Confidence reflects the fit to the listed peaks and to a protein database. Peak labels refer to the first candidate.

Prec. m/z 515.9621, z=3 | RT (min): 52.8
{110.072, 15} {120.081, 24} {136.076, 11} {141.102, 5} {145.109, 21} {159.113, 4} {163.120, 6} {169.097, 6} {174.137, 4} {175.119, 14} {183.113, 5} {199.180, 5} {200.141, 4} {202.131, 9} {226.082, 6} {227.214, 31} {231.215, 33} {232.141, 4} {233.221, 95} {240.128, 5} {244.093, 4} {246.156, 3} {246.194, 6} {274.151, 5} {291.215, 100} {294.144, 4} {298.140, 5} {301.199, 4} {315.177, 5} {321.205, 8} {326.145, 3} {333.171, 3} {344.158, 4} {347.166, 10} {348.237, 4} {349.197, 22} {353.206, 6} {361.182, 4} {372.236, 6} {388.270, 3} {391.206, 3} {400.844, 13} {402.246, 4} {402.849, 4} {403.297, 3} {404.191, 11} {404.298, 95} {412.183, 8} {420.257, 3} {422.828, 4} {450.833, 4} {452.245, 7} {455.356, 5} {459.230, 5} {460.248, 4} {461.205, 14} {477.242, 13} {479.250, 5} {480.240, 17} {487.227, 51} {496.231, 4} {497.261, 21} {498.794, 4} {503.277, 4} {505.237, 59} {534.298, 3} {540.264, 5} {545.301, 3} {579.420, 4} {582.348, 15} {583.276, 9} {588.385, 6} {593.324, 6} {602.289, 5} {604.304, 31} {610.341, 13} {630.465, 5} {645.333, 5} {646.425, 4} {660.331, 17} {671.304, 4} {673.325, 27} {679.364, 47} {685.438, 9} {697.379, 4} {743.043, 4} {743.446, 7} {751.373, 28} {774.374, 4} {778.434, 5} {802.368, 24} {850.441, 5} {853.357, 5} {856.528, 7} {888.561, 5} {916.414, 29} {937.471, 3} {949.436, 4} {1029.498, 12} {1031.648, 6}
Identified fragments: y1 +K[+144.1021] (291.215); y2 +I (404.298); y4 +LI (630.465); b1 +[+144.1021]-S (232.141); b2 +D (347.166); b3 +G (404.191); b4 +T (505.237); b5 +P (602.289); b6 +A (673.325); b7 +E (802.368); b8 +N (916.414); b9 +L (1029.498); y6-NH3 (856.528); b4-H2O (487.227); a4 (477.242); a6 (645.333); a7 (774.374); internal-PAE (298.140); internal-PAEN (412.183); tag ion (145.109)
Candidate: [+144.1021]-SDGTPAENLIIK[+144.1021] [very strong]
Modifications: an iTRAQ 4-plex tag on the N-terminus and an iTRAQ 4-plex tag on K12
Cleavages seen: 11 of 11
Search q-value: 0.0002
Precursor neutral mass: 1544.864 Da
Stretches of unproven order: none

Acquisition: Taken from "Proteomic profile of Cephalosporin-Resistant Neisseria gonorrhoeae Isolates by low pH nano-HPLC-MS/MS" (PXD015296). The sample under study is from Neisseria gonorrhoeae. Recorded for this sample: material: cells; medium: GC agar; time: 20 h growth; extract: whole-cell lysate, tryptic peptides; itraq channels: reference strain ATCC 49226 (114) and three cephalosporin-resistant clinical isolates (115, 116, 117). Digested with trypsin. Measurements were performed with Q Exactive as the instrument.